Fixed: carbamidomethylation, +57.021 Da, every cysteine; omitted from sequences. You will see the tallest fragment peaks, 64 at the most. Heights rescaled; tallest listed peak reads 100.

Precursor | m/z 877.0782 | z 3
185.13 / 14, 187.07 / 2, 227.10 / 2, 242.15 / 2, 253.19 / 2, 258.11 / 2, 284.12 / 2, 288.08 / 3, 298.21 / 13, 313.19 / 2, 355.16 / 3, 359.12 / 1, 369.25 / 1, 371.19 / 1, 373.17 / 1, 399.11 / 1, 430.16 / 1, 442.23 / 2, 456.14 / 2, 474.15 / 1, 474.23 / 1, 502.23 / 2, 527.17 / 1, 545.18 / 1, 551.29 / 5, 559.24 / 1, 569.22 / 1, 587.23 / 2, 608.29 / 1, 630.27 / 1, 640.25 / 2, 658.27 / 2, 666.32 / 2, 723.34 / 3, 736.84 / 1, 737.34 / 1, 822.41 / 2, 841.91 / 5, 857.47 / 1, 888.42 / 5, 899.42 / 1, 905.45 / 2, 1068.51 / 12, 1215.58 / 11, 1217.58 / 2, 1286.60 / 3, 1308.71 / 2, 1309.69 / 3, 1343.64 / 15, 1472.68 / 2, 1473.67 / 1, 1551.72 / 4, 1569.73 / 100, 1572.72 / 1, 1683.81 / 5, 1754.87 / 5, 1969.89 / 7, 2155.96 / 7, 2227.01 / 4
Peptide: unassigned
Neutral mass: 2628.213 Da

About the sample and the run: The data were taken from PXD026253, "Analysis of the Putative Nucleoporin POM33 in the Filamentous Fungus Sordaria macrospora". This sample is of Sordaria macrospora origin. Conditions of this sample: material: mycelium; medium: biomalt maize medium (BMM), liquid; time: 3 days growth; extract: anti-TagRFP-T pulldown, in-gel tryptic digest. Digestion of the proteins employed trypsin. Run on Q Exactive HF. Fragments with a clear isotope pattern were recalculated as singly charged ions.